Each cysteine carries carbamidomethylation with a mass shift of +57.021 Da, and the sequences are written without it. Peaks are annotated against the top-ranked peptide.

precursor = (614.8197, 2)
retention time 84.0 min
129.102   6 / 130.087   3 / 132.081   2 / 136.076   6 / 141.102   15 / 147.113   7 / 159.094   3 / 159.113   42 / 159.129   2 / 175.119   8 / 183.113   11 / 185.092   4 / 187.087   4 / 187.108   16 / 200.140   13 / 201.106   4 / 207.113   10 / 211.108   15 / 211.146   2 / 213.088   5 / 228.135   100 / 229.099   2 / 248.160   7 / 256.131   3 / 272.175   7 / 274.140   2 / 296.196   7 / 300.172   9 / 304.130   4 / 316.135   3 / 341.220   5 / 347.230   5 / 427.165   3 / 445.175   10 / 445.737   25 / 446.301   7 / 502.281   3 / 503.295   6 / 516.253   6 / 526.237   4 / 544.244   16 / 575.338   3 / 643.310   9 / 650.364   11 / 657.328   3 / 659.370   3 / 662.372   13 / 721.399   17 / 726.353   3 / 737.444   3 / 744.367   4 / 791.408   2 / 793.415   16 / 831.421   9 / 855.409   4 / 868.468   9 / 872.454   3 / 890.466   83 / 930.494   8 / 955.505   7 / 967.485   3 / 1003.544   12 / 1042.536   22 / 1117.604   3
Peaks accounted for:
- y1 +R, 175.119
- y4 +TNL, 503.295
- y5 +F, 650.364
- y6 +A, 721.399
- y7 +F, 868.468
- y8 +S, 955.505
- y9 +S, 1042.536
- b2 +SV, 187.108
- b3 +S, 274.140
- b7, 726.353
- b3-H2O, 256.131
- a2, 159.113
Candidate: SVSSFAFTNLR
Conf.: confident, 99%
Chemical formula: C55H85N15O17; Calculated monoisotopic mass: 1227.6248 Da; Error: +0.0 ppm; Bond coverage: 7 of 10; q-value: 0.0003

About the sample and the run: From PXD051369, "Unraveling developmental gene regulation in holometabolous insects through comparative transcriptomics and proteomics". The sample is from Bombyx mori. The sample: material: whole animal; time: pupa, day 3 post-pupation; stage: pupa. Enzymatic digestion was performed using trypsin. Spectra were recorded on Orbitrap Exploris 480 using HCD fragmentation.